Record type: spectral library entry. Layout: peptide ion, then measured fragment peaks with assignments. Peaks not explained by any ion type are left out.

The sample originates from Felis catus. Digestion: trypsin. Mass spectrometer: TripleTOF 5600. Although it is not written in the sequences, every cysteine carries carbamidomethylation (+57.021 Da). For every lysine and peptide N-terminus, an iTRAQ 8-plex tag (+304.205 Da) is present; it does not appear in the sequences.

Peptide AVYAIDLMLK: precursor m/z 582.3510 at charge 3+
136.0748 (331)[imm. Y] 305.2117 (329)[whole tag]
376.2512 (1000)[b(1)] 447.3266 (171)[a(2)]
451.3141 (558)[y(1)] 475.3202 (650)[b(2)]
564.3919 (277)[y(2)] 610.3912 (144)[a(3)]
638.3793 (886)[b(3)] 695.4351 (210)[y(3)]
709.4218 (560)[b(4)] 937.5397 (639)[b(6)]
1050.6337 (157)[b(7)]
ID confidence: 99%

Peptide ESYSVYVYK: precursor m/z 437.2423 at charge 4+
136.0763 (1000)[imm. Y] 223.1074 (65)[internal-SY-CO]
251.1024 (37)[internal-SY] 305.2106 (104)[whole tag]
406.2603 (31)[a(1)] 434.2555 (204)[b(1)]
451.3163 (196)[y(1)] 493.2865 (26)[a(2)]
503.2680 (65)[b(2)-H2O] 521.2842 (120)[b(2)]
614.3749 (76)[y(2)] 666.3406 (34)[b(3)-H2O]
684.3436 (37)[b(3)] 753.3807 (156)[b(4)-H2O]
771.3821 (83)[b(4)]
ID confidence: 99%

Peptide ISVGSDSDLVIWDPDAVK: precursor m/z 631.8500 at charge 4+
159.0913 (560)[imm. W] 185.0916 (175)[internal-DP-CO]
213.0859 (351)[internal-DP] 284.1257 (383)[internal-PDA]
418.2890 (661)[b(1)] 451.3179 (1000)[y(1)]
487.3123 (242)[b(2)-H2O] 505.3258 (466)[b(2)]
550.3766 (128)[y(2)] 586.3831 (137)[b(3)-H2O]
604.3915 (232)[b(3)] 621.4312 (172)[y(3)]
661.4203 (194)[b(4)] 736.4511 (128)[y(4)]
833.5180 (197)[y(5)] 863.4771 (128)[b(6)]
1047.5435 (135)[b(8)-H2O] 1065.5437 (446)[b(8)]
1178.6213 (198)[b(9)]
ID confidence: 99%

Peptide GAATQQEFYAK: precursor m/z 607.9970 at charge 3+
136.0775 (598)[imm. Y] 362.2353 (299)[b(1)]
405.2719 (408)[a(2)] 433.2712 (972)[b(2)]
451.3108 (607)[y(1)] 504.3019 (1000)[b(3)]
522.3566 (450)[y(2)] 587.3366 (398)[b(4)-H2O]
605.3632 (299)[b(4)] 685.4122 (549)[y(3)]
715.4056 (199)[b(5)-H2O] 733.4120 (465)[b(5)]
ID confidence: 99%